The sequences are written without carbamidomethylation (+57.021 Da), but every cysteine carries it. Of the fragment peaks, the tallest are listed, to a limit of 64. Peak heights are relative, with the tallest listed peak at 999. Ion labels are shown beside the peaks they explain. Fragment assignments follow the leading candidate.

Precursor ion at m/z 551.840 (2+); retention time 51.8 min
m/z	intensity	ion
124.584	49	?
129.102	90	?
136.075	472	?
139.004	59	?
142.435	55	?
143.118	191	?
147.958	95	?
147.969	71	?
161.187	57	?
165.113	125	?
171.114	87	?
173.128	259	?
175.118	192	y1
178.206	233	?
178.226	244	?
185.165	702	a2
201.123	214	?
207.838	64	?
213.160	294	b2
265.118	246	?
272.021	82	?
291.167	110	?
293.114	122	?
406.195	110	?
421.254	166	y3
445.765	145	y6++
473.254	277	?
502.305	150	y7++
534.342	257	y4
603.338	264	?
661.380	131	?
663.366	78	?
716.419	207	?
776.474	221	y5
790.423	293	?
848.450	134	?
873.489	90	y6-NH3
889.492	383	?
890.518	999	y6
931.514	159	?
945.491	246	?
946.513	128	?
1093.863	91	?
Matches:
* VLNK(gg)IFVR (near certain)
Formula: C51H87N15O12 | Explained intensity: 37% | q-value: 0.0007 | Protein: Paraneoplastic antigen-like protein 8A (PNMA8A, Q86V59) | Location: 55-62 | Precursor neutral mass: 1101.665 Da

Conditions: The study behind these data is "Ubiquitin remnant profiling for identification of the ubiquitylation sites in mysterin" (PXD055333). The sample was obtained from Homo sapiens. Experimental condition: strain: HEK293T; material: cells; genotype: mysterin ATPase mutant (K2426A/K2775A) overexpression; extract: K-ε-GG ubiquitin remnant peptide enrichment. Digestion protease: trypsin. The mass spectrometer used was Orbitrap Fusion Lumos, with HCD as the fragmentation method.